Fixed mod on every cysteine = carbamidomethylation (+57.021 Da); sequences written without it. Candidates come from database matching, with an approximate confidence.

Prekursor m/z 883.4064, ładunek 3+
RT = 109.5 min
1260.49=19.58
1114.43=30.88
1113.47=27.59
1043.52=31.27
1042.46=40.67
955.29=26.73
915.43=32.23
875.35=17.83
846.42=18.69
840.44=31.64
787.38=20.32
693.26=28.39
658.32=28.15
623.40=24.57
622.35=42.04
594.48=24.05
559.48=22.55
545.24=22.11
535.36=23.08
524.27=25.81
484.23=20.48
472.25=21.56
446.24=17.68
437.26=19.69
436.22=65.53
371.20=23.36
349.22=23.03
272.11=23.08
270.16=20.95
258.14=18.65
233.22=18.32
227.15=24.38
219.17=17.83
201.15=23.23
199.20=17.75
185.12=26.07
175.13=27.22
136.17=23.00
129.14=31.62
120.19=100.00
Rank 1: ASEQELEQMASALFASDFASVSSDK [high, 99%]
Formula: C112H174N28O44S; Monoisotopic mass: 2647.1959 Da; Precursor mass error: +0.5 ppm; Matched intensity: 60%; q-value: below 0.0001; Order not fixed by the main ion series: A1-E5, M9-A10, S11-L13, S16-D17, S23-K25
Annotation: immonium F = 120.19, y1-H2O = 129.14, y3++ = 175.13, b3-H2O = 270.16, y3 = 349.22, y4 = 436.22, y4 iso1 = 437.26, y5 = 535.36, b5 = 545.24, b10++ = 559.48, y6 = 622.35, b6 = 658.32, y7 = 693.26, b7 = 787.38, y8 = 840.44, b8 = 915.43, y10 = 1042.46, y10 iso1 = 1043.52, y11 = 1113.47, y12 = 1260.49

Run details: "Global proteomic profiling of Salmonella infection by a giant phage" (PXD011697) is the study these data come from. The sample comes from Salmonella phage SPN3US. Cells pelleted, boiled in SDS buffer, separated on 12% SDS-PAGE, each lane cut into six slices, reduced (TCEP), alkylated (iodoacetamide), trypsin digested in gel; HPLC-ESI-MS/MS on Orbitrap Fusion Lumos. Sample details: material: cells; medium: M9CA medium with glucose. Protein digestion was performed with trypsin. The spectra were recorded on Orbitrap Fusion Lumos. MS2 resolution: low (0.5 m/z tolerance).